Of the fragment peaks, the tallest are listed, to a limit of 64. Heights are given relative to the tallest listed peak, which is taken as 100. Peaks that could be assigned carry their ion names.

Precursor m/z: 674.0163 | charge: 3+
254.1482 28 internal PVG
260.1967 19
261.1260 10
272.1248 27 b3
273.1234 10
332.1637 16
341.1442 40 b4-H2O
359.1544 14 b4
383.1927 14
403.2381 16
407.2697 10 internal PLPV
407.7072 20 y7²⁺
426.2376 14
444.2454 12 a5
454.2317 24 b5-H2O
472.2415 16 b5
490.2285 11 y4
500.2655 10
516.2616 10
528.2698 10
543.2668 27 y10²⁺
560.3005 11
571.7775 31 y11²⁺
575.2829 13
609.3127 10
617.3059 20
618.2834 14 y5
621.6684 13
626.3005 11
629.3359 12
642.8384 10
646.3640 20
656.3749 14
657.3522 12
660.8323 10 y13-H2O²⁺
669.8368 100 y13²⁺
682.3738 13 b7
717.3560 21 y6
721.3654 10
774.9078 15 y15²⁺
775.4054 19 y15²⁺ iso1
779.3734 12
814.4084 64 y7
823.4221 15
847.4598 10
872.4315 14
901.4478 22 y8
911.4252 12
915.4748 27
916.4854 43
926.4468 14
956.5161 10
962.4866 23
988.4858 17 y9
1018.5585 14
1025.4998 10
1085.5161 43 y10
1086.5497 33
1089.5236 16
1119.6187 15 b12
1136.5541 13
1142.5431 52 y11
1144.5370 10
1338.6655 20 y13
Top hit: AEASIPLPVGPSSPVQEGER, 99%
Elemental formula: C87H142N24O31; Calculated mass: 2019.0273 Da; Precursor mass error: -0.1 ppm; Bonds covered: 12 of 19; Source protein: Tetratricopeptide repeat protein (MXAN_4015, Q1D578); Residues: 66-85

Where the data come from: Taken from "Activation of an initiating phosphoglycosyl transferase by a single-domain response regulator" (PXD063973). This sample is of Myxococcus xanthus DK 1622 origin. Experimental condition: strain: DK1622 background; material: cells. The peptides result from digestion with trypsin. Fragmentation: HCD; instrument: Orbitrap Exploris 480.